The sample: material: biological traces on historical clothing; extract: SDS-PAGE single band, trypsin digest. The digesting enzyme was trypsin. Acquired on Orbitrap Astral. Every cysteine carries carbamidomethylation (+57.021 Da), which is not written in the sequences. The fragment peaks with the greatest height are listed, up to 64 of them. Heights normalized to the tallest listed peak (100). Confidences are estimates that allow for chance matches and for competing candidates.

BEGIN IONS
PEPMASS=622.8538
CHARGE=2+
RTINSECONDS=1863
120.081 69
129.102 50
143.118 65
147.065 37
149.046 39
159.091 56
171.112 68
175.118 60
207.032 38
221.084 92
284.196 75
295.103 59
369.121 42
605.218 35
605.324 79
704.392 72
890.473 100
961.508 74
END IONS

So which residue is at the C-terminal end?
It is arginine (R).

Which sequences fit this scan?
VALAWVESLTR - confident, 99%

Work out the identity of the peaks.
mz,ion
143.118,a2+
159.091,imm W
171.112,b2+
175.118,y1+
284.196,b3+
605.324,y5+
704.392,y6+
890.473,y7+
961.508,y8+

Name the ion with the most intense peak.
The annotation at m/z 890.473 is y7+, which stands for the last 7 residues (WVESLTR), charge 1+.